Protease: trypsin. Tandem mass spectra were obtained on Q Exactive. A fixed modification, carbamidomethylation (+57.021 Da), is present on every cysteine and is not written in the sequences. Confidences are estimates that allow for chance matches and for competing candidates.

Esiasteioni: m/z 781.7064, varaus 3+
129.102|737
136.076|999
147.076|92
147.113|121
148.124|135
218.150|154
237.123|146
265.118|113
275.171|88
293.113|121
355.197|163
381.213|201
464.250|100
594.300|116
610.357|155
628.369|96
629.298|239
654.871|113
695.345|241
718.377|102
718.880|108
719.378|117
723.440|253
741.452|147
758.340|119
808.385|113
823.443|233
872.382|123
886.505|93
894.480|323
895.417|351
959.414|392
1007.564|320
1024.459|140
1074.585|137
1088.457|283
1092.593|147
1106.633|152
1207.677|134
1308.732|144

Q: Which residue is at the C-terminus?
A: K, that is, lysine.

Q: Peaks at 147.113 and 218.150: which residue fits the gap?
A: The difference is 71.037, which corresponds to alanine (A), residue mass 71.037.

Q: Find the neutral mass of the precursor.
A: It comes to 2342.097 Da, via (m/z − 1.00728) × 3.

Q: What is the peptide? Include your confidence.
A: ETGIKVIYSTYESNETM(+15.99)YAK
Certainty: 0.99

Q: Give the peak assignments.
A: 129.10 y1-H2O+ | 136.08 imm Y | 147.11 y1+ | 218.15 y2+ | 237.12 internal-TY-CO | 265.12 internal-TY | 293.11 internal-YE | 381.21 y3+ | 464.25 y4-CH4SO+ | 610.36 b6-H2O+ | 628.37 b6+ | 629.30 y5+ | 723.44 b7-H2O+ | 741.45 b7+ | 758.34 y6+ | 808.39 y7-CH4SO+ | 872.38 y7+ | 886.51 b8-H2O+ | 895.42 y8-CH4SO+ | 959.41 y8+ | 1024.46 y9-CH4SO+ | 1074.59 b10-H2O+ | 1088.46 y9+ | 1092.59 b10+